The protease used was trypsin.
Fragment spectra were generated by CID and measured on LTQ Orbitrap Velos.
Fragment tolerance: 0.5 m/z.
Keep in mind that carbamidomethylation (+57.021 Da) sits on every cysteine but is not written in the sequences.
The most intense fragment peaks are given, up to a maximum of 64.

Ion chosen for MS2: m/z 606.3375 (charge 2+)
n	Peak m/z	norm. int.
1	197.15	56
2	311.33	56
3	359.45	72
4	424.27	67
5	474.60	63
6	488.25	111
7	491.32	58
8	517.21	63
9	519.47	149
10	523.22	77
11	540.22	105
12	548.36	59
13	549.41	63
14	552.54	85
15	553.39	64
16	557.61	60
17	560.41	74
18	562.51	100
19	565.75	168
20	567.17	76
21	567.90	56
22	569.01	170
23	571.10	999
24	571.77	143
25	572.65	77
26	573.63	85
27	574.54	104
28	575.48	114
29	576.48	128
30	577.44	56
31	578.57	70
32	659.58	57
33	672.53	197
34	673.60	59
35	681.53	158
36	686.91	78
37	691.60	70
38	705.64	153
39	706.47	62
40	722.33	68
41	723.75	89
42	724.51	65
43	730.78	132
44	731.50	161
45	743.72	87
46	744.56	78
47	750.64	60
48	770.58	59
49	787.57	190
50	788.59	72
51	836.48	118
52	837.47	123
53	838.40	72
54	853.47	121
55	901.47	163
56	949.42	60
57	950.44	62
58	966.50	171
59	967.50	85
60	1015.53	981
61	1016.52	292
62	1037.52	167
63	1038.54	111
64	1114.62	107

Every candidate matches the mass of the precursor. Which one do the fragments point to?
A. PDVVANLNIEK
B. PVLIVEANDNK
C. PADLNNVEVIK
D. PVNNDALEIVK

D.

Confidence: 0.99
Interpreted peaks:
* 197.15 = b2
* 311.33 = b3
* 488.25 = y4
* 523.22 = b5-17
* 540.22 = b5
* 672.53 = y6
* 673.60 = y6+i
* 787.57 = y7
* 788.59 = y7+i
* 836.48 = b8-17
* 853.47 = b8
* 901.47 = y8
* 949.42 = b9-17
* 966.50 = b9
* 967.50 = b9+i
* 1015.53 = y9
* 1016.52 = y9+i
* 1114.62 = y10